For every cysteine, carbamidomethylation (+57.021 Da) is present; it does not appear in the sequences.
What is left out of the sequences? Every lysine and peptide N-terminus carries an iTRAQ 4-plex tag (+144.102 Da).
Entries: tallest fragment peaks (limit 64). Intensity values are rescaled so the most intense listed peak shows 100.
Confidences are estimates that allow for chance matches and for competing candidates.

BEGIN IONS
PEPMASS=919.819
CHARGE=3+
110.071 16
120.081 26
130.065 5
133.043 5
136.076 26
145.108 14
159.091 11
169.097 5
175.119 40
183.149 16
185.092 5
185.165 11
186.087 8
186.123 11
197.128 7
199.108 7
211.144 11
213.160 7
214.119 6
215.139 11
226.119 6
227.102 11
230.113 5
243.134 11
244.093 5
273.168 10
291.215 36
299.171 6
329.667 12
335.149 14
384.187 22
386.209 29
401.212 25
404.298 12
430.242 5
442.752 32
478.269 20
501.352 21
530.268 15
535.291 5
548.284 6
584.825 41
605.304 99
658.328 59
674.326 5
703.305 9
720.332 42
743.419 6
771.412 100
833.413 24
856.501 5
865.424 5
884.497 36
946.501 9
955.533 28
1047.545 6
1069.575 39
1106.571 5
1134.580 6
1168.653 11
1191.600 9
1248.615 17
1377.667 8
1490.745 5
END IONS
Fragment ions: y1 = 175.119 | y3 = 401.212 | y4 = 548.284 | y5 = 605.304 | y6 = 720.332 | y7 = 833.413 | y8 = 946.501 | y9 = 1047.545 | y10 = 1134.580 | y11 = 1191.600 | y12 = 1248.615 | y13 = 1377.667 | y14 = 1490.745 | b1 = 273.168 | b3 = 530.268 | b4 = 658.328 | b5 = 771.412 | b6 = 884.497 | b7 = 955.533 | b8 = 1069.575 | b9 = 1168.653 | y3-NH3 = 384.187 | y6-NH3 = 703.305 | a5 = 743.419 | a6 = 856.501 | internal-VL-CO = 185.165 | internal-AN = 186.087 | internal-NV-CO = 186.123 | internal-TL-H2O = 197.128 | internal-PE-CO = 199.108 | internal-VL = 213.160 | internal-NV = 214.119 | internal-TL = 215.139 | internal-PE = 227.102 | internal-LE = 243.134 | internal-EGG = 244.093 | internal-LAN = 299.171 | imm F = 120.081 | tag ion = 145.108
Assignment: QQEQLLANVVLEGGSTLIN(deam)GFPER [0.99]
Modifications: deamidation on N19
Molecular formula: C118[13C]3H197N32[15N]O40
Bond coverage: 21 of 23
Protein's organism: Mus musculus
Measured neutral mass: 2756.435 Da
Stretches of unproven order: Q2-E3, P22-E23

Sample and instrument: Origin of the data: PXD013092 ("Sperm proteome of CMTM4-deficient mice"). Species: Mus musculus. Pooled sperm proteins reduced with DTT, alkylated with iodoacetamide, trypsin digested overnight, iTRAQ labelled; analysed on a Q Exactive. Conditions of this sample: material: sperm; itraq mix: Cmtm4 knockout and wild type. Proteins were cut into peptides with trypsin. The data come from Q Exactive.